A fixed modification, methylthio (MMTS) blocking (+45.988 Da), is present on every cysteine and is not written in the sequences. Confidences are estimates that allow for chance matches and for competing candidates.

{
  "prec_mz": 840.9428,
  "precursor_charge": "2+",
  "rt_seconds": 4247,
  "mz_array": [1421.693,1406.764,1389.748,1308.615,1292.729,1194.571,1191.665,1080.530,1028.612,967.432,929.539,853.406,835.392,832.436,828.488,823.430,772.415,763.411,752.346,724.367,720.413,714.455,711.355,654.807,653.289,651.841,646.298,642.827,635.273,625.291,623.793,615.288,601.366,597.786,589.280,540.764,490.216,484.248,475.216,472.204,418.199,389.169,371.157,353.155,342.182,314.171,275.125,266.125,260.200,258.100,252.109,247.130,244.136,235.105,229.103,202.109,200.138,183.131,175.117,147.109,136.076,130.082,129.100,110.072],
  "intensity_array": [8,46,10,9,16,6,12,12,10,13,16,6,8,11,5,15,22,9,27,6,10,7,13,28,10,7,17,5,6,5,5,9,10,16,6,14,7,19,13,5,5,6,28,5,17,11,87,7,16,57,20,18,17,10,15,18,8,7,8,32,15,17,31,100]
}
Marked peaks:
260.200 y(2)+ +IK
601.366 y(5)+ +NNL
714.455 y(6)+ +L
828.488 y(7)+ +N
929.539 y(8)+ +T
1028.612 y(9)+ +V
1191.665 y(10)+ +Y
1292.729 y(11)+ +T
1406.764 y(12)+ +N
772.415 y(13)++ +H
275.125 b(2)+ +HH
389.169 b(3)+ +N
490.216 b(4)+ +T
653.289 b(5)+ +Y
752.346 b(6)+ +V
853.406 b(7)+ +T
967.432 b(8)+ +N
1080.530 b(9)+ +L
540.764 b(9)++
1194.571 b(10)+ +N
597.786 b(10)++
1308.615 b(11)+ +N
654.807 b(11)++
1421.693 b(12)+ +L
711.355 b(12)++
1389.748 y(12)-NH3+
763.411 y(13)-H2O++
371.157 b(3)-H2O+
472.204 b(4)-H2O+
635.273 b(5)-H2O+
835.392 b(7)-H2O+
418.199 b(7)-H2O++
475.216 b(8)-H2O++
589.280 b(10)-NH3++
646.298 b(11)-NH3++
247.130 a(2)+
832.436 precursor-NH3++
252.109 int HN
353.155 int HNT
110.072 H immonium
136.076 Y immonium
Proposed sequence: HHNTYVTNLNNLIK
Confidence: near certain, 99%
PTMs: none | Error: -2.0 ppm | Explained intensity: 68% | Residues whose order the peaks leave open: I13-K14

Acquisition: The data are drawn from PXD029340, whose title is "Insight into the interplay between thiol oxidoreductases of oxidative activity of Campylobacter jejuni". Sample: Campylobacter jejuni subsp. jejuni 81116. Proteolytic enzyme: trypsin. Acquisition was done on Q Exactive.